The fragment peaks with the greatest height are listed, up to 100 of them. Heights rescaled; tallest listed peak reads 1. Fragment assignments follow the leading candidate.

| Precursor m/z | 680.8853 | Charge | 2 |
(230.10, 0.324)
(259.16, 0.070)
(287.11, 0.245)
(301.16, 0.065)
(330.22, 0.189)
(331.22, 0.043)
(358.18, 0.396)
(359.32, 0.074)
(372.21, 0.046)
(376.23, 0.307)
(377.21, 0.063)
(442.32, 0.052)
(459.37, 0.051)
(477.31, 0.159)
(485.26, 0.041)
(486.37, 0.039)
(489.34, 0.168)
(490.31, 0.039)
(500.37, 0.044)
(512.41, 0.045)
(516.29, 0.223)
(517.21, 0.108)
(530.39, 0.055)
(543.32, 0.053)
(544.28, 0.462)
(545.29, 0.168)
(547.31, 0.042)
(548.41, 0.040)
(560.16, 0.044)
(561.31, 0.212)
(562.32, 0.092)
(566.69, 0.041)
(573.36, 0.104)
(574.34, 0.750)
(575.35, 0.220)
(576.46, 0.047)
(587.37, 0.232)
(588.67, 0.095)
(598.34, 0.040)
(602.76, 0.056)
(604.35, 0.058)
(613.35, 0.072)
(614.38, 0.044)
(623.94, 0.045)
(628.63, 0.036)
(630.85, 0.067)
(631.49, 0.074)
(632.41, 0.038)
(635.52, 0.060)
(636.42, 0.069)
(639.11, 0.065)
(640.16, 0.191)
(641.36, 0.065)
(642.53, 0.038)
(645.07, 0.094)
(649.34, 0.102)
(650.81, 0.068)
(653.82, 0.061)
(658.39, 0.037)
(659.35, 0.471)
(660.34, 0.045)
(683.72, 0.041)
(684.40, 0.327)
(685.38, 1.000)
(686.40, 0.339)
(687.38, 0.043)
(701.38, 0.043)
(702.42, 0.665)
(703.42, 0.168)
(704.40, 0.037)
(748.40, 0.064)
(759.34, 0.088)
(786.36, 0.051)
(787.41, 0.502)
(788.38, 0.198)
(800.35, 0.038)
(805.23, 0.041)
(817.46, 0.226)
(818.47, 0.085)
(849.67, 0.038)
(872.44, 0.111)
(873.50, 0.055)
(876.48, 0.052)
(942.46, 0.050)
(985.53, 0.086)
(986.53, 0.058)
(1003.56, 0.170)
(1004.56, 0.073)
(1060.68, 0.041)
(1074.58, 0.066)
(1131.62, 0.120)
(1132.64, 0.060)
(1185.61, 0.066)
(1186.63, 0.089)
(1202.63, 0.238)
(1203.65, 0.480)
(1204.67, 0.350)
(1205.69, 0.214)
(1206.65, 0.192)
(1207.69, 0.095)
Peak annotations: a1 (259.16) | b1 (287.11) | a2 (330.22) | b2 (358.18) | y1 (376.23) | y1 isotope (377.21) | y2-H2O (459.37) | y2 (477.31) | a3 (516.29) | b3 (544.28) | b3 isotope (545.29) | y3 (574.34) | y3 isotope (575.35) | b4 (659.35) | b4 isotope (660.34) | y4-NH3 (685.38) | y4-NH3 isotope (686.40) | y4 (702.42) | y4 isotope (703.42) | a5 (759.34) | b5 (787.41) | b5 isotope (788.38) | y5 (817.46) | y5 isotope (818.47) | b7 or y6-H2O (985.53) | y6 (1003.56) | y6 isotope (1004.56) | y7 (1074.58)
First choice: (tmt)-GAWDQPTK(tmt) 0.99
Mods: a TMT 6/10/11-plex tag on the N-terminus and a TMT 6/10/11-plex tag on K8 | Chemical formula: C56[13C]8H99N13[15N]2O17 | Theoretical neutral mass: 1359.7552 Da | Error: +0.6 ppm

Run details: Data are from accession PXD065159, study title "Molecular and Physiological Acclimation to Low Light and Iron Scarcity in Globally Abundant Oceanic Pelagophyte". The sample material stems from Pelagomonas calceolata. The sample was digested using trypsin. The fragmentation method was CID, and the measurements were made on LTQ Orbitrap Velos. MS2 resolution: low (0.5 m/z tolerance).